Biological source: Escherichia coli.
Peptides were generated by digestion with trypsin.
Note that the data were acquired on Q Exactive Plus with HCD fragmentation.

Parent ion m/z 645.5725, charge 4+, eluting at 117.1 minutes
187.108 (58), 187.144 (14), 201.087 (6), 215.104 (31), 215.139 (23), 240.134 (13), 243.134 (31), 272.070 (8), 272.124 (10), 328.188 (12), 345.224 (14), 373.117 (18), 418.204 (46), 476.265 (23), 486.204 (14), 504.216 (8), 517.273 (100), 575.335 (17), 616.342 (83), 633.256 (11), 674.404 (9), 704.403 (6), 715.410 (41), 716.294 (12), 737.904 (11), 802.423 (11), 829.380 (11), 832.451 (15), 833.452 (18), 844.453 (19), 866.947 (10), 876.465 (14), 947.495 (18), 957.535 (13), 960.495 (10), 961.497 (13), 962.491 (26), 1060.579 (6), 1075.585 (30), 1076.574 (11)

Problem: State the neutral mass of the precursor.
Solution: 2578.261 Da, where the mass equals 4 times (m/z − 1.00728).

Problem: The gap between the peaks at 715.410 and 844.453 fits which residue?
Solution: Observed 129.043, residue mass 129.043, matched to glutamate (E).

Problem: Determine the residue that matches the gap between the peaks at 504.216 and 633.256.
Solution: That is a gap of 129.040, so it matches glutamate (E) (residue mass 129.043).

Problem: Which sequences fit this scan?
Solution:
1) EC[Carbamidomethyl]TLETLEEM[Oxidation]LEKLEVVVNER - near certain

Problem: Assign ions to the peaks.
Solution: 418.20 y3, 517.27 y4, 616.34 y5, 715.41 y6, 844.45 y7, 957.54 y8, 737.90 y12(2+), 802.42 y13(2+), 866.95 y14(2+), 504.22 b4, 633.26 b5, 272.07 b2-H2O, 373.12 b3-H2O, 486.20 b4-H2O, 716.29 b6-H2O, 829.38 b7-H2O, 187.14 int TL-CO, 215.14 int TL, 243.13 int LE, 328.19 int EVV

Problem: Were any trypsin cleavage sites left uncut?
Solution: 1 missed, following K13.

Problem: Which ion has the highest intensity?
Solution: The signal at m/z 517.273 corresponds to y4, namely the last 4 residues (VNER), charge 1+.

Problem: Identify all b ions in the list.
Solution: b4 and b5.